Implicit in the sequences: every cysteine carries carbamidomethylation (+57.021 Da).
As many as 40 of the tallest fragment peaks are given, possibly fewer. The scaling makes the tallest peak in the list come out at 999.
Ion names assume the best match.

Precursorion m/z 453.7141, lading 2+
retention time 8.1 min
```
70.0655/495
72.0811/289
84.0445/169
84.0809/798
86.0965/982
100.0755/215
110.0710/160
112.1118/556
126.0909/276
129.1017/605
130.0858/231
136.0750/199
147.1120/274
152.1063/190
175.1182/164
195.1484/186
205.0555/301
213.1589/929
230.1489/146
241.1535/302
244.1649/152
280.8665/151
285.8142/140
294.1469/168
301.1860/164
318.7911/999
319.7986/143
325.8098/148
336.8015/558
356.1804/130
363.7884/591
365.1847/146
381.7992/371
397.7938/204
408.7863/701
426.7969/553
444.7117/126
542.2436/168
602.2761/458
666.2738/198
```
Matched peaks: 147.1120 y1, 294.1469 y2, 365.1847 y3, 666.2738 y6, 241.1535 b2, 356.1804 b3, 542.2436 b5, 129.1017 y1-H2O, 130.0858 y1-NH3, 230.1489 y2-CH4SO, 301.1860 y3-CH4SO, 602.2761 y6-CH4SO, 112.1118 a1, 213.1589 a2, 444.7117 precursor-H2O++, 84.0809 imm. K-NH3, 86.0965 imm. L/I
Proposed peptides:
- [Delta:H(2)C(2)]-LTDADAM[Oxidation]K: 0.70

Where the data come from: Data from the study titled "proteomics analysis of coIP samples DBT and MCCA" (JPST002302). The sample material stems from Mus musculus. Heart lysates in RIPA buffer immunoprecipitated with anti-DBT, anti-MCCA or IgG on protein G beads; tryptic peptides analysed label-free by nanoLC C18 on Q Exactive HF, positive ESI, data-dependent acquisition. Sample conditions: genotype: wild type; treatment: IgG control pull-down. Enzyme: trypsin. Note that fragmentation was by HCD.